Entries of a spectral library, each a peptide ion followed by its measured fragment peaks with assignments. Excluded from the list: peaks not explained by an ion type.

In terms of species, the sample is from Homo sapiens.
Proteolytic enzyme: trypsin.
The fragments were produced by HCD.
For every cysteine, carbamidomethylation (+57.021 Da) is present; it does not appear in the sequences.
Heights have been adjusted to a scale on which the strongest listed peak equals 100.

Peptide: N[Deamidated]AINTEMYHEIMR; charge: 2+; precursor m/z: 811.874
-----
110.072	25 Imm-H
136.077	21 Imm-Y
159.077	43 a2
175.120	52 y1
187.072	81 b2
198.088	17 NT-18 internal
216.099	59 NT internal
228.136	46 IN internal
272.162	21 a3
300.157	56 b3
306.161	39 y2
419.246	45 y3
548.289	51 y4
605.278	25 y9^2
653.293	26 y10-18^2
653.790	48 y10-17^2
662.300	54 y10^2
685.349	100 y5
710.328	20 y11-17^2
718.841	33 y11^2
803.361	30 prec-17^2
848.413	92 y6
979.453	100 y7
1108.500	68 y8
1209.547	62 y9
1306.568	28 y10-17
1323.590	65 y10
-----
How sure: very strong, 99%

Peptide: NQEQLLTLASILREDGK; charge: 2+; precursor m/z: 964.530
-----
101.072	32 Imm-Q
129.103	57 y1-18
130.087	42 y1-17
147.114	68 y1
187.145	72 LT-28 internal
197.130	22 LT-18 internal
201.124	22 SI internal
204.136	41 y2
215.141	24 LT internal
226.083	45 b2-17
243.110	100 b2
372.153	48 b3
500.213	40 b4
604.313	21 y5
613.298	37 b5
917.514	35 y8
956.012	37 prec-17^2
956.516	52 prec-17^2 M+1
988.551	53 y9
1101.638	35 y10
1202.679	51 y11
1203.685	62 y11 M+1
1315.770	35 y12
1316.773	37 y12 M+1
-----
How sure: very strong, 99%

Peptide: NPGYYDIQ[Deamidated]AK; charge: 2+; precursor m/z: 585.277
-----
129.102	41 y1-18
130.086	20 y1-17
136.075	56 Imm-Y
147.112	43 y1
155.081	19 PG internal
184.108	22 a2
195.076	31 b2-17
200.139	12 y2-18
201.123	14 y2-17
212.102	55 b2
218.149	76 y2
251.115	9 b3-18
252.097	19 b3-17
269.123	12 b3
329.180	18 y3-18
347.192	19 y3
429.197	9 DIQ[Deamidated]A internal
460.276	36 y4
528.255	100 y9^2
575.302	81 y5
576.764	11 prec-17^2
596.235	14 PGYYD internal
738.366	66 y6
901.427	40 y7
958.449	64 y8
-----
How sure: very strong, 99%

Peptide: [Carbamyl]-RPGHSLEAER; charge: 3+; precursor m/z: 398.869
-----
200.114	16 b1
246.127	79 b4^2
280.637	28 b5-18^2
289.642	56 b5^2
346.184	11 b6^2
354.188	48 b3
375.197	46 y3
392.866	78 prec-18^3
491.246	28 b4
504.240	100 y4
578.281	11 b5
617.325	54 y5
704.354	55 y6
-----
How sure: very strong, 99%

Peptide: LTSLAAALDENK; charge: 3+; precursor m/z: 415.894
-----
102.055	13 Imm-E
129.102	50 y1-18
130.086	22 y1-17
147.112	39 y1
157.133	40 LA-28 internal
173.128	26 SL-28 internal
185.129	21 LA internal
187.144	16 a2
201.123	34 SL internal
215.139	18 b2
229.118	19 LD internal
244.128	15 y2-17
245.076	26 DE internal
261.155	49 y2
272.159	17 SLA internal
284.160	26 b3-18
372.188	27 y3-18
390.197	21 y3
505.224	100 y4
539.313	14 b6-18
618.303	57 y5
689.345	32 y6
760.377	14 y7
831.420	17 y8
-----
How sure: very strong, 99%

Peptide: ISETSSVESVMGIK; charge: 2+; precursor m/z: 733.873
-----
102.055	19 Imm-E
129.101	47 y1-18
130.085	17 y1-17
147.113	39 y1
173.127	41 a2
183.112	45 b2-18
201.122	47 b2
217.080	23 SE internal
312.154	42 b3-18
317.215	12 y3
318.128	19 SET internal
448.255	17 y4
634.358	24 y6
724.865	13 prec-18^2
763.399	100 y7
862.468	25 y8
949.494	59 y9
1036.531	94 y10
1137.589	77 y11
1266.607	17 y12
-----
How sure: very strong, 99%